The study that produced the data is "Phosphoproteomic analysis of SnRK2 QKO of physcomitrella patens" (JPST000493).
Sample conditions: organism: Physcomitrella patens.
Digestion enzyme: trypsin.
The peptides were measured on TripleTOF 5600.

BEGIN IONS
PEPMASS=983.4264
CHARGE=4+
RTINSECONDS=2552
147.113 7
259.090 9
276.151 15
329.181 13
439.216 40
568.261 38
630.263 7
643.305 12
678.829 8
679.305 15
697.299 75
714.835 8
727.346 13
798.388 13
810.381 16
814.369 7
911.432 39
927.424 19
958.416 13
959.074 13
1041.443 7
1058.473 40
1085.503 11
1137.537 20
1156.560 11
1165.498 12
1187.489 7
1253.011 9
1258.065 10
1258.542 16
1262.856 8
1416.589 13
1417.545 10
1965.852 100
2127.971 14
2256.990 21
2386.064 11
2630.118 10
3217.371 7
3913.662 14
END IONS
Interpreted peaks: 147.11 = y1, 259.09 = int EE, 276.15 = y2, 329.18 = b3, 439.22 = y3, 568.26 = y4, 643.31 = b13++, 678.83 = b14++, 679.31 = y5-H2O, 697.30 = y5, 798.39 = b8, 810.38 = y6, 814.37 = b17++, 911.43 = y7, 927.42 = b9, 958.42 = b27+++, 1041.44 = y8-NH3, 1058.47 = y8, 1085.50 = b11, 1156.56 = b12, 1258.07 = b24++, 1416.59 = y11, 2127.97 = b21, 2256.99 = b22, 2386.06 = b23, 2630.12 = b25, 3217.37 = b30-NH3
Candidates, best first:
- KAEPETAAEGTAEAAAENKEEEEEDNEM(ox)TLEEYEK, 0.99
Chemical formula: C160H248N40O73S
Calculated monoisotopic mass: 3929.6644 Da
Precursor error: +3.1 ppm
Matched intensity: 68%
Cleavages seen: 21 of 34
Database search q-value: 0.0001
Observed mass: 3929.676 Da